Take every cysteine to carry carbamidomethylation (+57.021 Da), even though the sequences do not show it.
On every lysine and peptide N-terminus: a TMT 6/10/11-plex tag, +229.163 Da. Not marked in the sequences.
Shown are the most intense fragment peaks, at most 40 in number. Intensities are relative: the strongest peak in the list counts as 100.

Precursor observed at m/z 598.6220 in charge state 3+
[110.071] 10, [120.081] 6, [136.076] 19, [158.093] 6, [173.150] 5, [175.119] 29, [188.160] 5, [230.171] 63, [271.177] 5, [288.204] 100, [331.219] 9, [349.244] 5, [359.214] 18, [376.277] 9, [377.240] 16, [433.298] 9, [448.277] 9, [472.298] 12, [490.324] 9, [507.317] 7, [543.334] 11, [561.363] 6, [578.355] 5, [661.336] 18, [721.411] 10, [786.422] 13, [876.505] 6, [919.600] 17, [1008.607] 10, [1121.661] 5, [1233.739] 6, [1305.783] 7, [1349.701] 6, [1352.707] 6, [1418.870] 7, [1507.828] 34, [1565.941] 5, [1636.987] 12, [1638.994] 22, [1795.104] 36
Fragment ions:
* 175.119 = y1 +R
* 448.277 = b2 +AF
* 158.093 = y1-NH3
* 120.081 = Imm-F
* 230.171 = cleaved tag
Best candidate: AFPAAPCCVDVSDR, possible, 60%

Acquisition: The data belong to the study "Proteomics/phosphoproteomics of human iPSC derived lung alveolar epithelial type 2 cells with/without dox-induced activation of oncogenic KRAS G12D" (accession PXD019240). This one is from Homo sapiens. Sample conditions: strain: iPSC line with NKX2-1 GFP and SFTPC tdTomato reporters; material: iPSC-derived alveolar epithelial type 2 cells; genotype: doxycycline-inducible KRAS G12D in AAVS1; extract: whole proteome; tmt mix: doxycycline vs vehicle. Protein cleavage by trypsin. MS used: Q Exactive HF-X. The peak lists were processed by MaxQuant, which moves fragments of known charge to their 1+ m/z.